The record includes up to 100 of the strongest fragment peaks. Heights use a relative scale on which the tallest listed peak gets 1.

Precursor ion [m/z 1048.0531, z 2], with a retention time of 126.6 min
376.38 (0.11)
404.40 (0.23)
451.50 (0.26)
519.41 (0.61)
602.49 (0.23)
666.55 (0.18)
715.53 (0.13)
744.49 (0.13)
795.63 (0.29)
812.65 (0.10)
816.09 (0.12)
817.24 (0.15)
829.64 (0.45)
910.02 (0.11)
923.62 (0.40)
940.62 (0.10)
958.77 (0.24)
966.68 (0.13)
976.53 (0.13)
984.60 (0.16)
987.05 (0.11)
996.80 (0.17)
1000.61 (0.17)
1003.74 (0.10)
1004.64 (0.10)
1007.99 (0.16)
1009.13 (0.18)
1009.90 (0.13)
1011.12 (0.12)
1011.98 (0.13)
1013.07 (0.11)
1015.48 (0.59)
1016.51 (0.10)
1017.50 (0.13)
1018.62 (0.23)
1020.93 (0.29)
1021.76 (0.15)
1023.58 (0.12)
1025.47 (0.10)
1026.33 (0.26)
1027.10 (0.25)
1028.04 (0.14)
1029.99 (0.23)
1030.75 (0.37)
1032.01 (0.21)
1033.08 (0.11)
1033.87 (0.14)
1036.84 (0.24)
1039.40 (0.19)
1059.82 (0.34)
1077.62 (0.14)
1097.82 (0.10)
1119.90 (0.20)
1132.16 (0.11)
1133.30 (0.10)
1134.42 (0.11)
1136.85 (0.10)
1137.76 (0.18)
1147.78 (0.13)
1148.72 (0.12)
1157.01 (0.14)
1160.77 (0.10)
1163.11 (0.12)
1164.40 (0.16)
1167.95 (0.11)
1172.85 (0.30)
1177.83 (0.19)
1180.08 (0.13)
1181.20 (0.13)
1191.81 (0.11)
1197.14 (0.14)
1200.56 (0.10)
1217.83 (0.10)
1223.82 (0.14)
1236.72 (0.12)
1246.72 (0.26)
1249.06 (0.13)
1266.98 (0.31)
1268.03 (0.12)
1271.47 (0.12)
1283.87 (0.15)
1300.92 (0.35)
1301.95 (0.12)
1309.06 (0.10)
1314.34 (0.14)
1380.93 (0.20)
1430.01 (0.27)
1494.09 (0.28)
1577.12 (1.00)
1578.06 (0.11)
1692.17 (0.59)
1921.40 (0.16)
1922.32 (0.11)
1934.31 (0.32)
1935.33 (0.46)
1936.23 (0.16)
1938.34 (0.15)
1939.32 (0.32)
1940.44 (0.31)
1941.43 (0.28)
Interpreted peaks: 602.49: y5 | 715.53: y6 | 829.64: y7 | 958.77: y8 | 1059.82: y9 | 1172.85: y10 | 1300.92: y11 | 1430.01: y12 | 1577.12: y13 | 1692.17: y14 | 404.40: b1 | 519.41: b2 | 666.55: b3 | 795.63: b4 | 923.62: b5 | 1036.84: b6 | 1137.76: b7 | 1266.98: b8 | 1380.93: b9 | 1494.09: b10 | 1921.40: b14 | 812.65: y7-NH3 | 1283.87: y11-NH3 | 1119.90: b7-H2O | 1039.40: precursor-H2O++ | 1268.03: b8 isotope | 1301.95: y11 isotope | 1578.06: y13 isotope | 1922.32: b14 isotope
Sequence: (tmtpro)-VDFEQLTENLGQLER
ID confidence: confident
Lower-ranked matches: none
Modifications: a TMTpro tag on the N-terminus; Chemical formula: C85[13C]7H148N22[15N]2O31; Error: -0.1 ppm; Bonds covered: 11 of 14; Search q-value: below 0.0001; From protein: FH1/FH2 domain-containing protein 1 (FHOD1, Q9Y613); Precursor neutral mass: 2094.092 Da

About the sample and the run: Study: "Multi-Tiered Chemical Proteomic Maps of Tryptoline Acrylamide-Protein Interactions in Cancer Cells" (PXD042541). The sample was taken from Homo sapiens. The sample: strain: Ramos; material: cells. The enzyme used for digestion was trypsin. Fragmentation: CID. Fragment tolerance: 0.5 m/z.